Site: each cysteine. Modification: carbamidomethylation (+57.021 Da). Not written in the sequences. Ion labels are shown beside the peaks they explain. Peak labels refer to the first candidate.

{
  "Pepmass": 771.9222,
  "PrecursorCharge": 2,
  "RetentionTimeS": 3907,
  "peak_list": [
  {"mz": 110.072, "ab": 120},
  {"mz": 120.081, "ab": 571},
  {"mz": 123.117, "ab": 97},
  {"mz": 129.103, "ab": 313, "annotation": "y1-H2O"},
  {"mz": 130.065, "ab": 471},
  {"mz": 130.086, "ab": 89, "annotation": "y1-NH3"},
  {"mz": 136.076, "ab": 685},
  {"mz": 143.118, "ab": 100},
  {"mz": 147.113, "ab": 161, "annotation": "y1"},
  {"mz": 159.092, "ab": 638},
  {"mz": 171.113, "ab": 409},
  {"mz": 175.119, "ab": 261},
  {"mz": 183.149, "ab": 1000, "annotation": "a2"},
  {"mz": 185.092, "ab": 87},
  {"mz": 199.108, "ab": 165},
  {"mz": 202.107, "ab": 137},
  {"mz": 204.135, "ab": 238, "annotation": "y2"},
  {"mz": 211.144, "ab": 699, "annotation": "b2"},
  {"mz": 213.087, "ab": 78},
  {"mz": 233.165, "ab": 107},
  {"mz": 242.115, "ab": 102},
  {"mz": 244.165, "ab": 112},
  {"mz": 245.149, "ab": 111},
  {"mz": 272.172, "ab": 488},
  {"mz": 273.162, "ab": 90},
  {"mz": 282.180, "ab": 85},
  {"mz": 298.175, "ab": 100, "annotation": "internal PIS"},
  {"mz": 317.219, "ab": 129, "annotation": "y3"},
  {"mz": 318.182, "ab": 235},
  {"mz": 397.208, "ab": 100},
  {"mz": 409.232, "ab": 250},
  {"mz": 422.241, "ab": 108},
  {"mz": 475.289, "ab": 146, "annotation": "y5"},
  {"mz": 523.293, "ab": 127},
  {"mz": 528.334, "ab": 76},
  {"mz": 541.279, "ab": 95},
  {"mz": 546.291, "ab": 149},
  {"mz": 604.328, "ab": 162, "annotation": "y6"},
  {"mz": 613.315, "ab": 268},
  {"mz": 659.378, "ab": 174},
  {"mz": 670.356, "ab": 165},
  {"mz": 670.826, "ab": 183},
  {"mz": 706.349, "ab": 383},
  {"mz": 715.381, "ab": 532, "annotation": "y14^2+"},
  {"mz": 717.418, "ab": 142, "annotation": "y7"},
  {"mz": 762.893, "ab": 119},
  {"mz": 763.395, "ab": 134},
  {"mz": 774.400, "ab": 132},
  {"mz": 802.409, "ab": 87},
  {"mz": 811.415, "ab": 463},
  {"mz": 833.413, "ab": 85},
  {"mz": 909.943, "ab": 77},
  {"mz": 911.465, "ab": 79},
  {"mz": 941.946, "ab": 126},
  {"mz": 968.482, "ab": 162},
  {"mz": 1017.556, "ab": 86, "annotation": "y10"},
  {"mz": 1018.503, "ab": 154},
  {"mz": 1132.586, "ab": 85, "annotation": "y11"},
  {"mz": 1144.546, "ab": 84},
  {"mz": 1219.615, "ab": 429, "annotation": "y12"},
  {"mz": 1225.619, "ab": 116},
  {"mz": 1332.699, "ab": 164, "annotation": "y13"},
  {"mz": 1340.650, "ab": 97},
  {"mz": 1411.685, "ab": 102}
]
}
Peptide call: IPISDNSVIEGTLGK, 0.99
Molecular formula: C67H115N17O24
Monoisotopic mass: 1541.8301 Da
Precursor error: -0.2 ppm
Share of listed intensity explained: 33%
Cleavages seen: 11 of 14
From protein: 60S ribosomal protein L7 (Esi_0103_0025, D8LCF0)
Protein positions: 166-180
Taxon: Ectocarpus siliculosus
Order not shown by the fragments: N6-V8, G11-T12

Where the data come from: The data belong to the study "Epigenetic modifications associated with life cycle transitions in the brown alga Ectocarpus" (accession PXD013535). Material from Ectocarpus siliculosus was analysed. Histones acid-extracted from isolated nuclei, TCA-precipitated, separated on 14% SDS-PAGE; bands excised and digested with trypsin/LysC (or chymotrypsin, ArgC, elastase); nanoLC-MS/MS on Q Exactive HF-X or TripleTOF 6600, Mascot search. Recorded for this sample: strain: Ec32; material: histones from isolated nuclei; extract: acid-extracted histones, SDS-PAGE gel band, protease digest. Proteolysis: trypsin. Instrument: Q Exactive HF-X (fragmentation by HCD).